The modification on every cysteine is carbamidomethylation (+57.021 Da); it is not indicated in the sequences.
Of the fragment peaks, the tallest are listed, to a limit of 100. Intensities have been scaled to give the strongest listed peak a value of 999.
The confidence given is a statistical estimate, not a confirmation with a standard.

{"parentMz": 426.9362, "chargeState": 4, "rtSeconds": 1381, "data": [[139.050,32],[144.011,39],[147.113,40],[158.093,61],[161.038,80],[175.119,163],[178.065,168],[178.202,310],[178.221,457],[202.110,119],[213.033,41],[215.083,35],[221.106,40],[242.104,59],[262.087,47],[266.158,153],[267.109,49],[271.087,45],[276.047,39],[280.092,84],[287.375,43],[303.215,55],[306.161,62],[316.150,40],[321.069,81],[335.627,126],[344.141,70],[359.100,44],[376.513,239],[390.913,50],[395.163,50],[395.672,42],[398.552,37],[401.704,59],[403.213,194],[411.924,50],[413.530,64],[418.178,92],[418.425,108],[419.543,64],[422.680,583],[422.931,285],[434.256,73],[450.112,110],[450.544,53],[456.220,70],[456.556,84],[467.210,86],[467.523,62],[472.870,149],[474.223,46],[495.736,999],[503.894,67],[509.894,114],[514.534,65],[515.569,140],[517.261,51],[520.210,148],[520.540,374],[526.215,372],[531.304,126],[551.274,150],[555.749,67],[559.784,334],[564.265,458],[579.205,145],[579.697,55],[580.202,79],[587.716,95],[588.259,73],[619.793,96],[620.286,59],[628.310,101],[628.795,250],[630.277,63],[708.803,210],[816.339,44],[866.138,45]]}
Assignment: KCCEHGMRENPMR
Posterior probability: 99%
Modified residues: only the fixed ones; Chemical formula: C65H109N25O21S4; Explained intensity: 46%
Marked peaks: 175.119 [y(1)]; 306.161 [y(2)]; 403.213 [y(3)]; 202.110 [y(3)^2]; 517.261 [y(4)]; 401.704 [y(6)^2]; 495.736 [y(8)^2]; 564.265 [y(9)^2]; 376.513 [y(9)^3]; 628.795 [y(10)^2]; 708.803 [y(11)^2]; 472.870 [y(11)^3]; 526.215 [y(12)^3]; 158.093 [y(1)-NH3]; 555.749 [y(9)-NH3^2]; 422.680 [precursor-NH3^4]; 267.109 [internal EH]; 321.069 [internal CC]; 450.112 [internal CCE]; 422.931 [precursor-NH3^4 isotope]

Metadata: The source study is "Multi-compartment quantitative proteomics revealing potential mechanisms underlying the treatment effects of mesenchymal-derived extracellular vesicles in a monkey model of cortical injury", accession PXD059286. Sample from Macaca mulatta. The sample: material: depleted plasma; health: cortical injury of primary motor cortex; time: 14 days after injury (before second infusion). The sample was digested using trypsin. MS2 spectra: HCD, acquired on Orbitrap Fusion Lumos.